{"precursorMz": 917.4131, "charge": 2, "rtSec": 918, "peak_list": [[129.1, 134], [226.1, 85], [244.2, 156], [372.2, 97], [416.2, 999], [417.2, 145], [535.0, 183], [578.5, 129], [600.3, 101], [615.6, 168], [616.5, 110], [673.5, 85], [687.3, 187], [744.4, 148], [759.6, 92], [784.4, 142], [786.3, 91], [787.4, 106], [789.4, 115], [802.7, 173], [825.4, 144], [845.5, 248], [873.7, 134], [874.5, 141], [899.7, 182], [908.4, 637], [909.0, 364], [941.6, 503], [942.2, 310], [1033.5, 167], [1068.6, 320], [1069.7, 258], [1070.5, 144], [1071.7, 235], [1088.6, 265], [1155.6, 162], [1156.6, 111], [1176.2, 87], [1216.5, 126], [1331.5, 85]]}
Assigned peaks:
| m/z | ion |
|---|---|
| 416.2 | y4+ |
| 687.3 | y7+ +TGI |
| 845.5 | y9+ +GT |
| 1088.6 | y12+ +GAD |
| 1216.5 | y13+ +Q |
| 1331.5 | y14+ +D |
| 874.5 | b9+ |
| 244.2 | y2-H2O+ |
| 600.3 | b6-H2O+ |
| 786.3 | b8-NH3+ |
| 908.4 | precursor-H2O++ |
| 417.2 | y4+ isotope |
Hits:
1. QGSETDQGADGTTGIPGSR, 90%
Modified residues: none
Chemical formula: C71H116N24O33
Calculated mass: 1832.8137 Da
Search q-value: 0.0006
Observed mass: 1832.812 Da

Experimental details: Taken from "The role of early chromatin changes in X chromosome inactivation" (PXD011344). Derived from Mus musculus. Experimental condition: strain: TX1072 female embryonic stem cell line or derived clone; material: embryonic stem cell nuclear extract; extract: anti-FLAG immunoprecipitation, on-bead digest. The sample was digested using trypsin. The peptide ions were fragmented by HCD; the mass spectrometer was Orbitrap Fusion. Fragment tolerance: 0.5 m/z.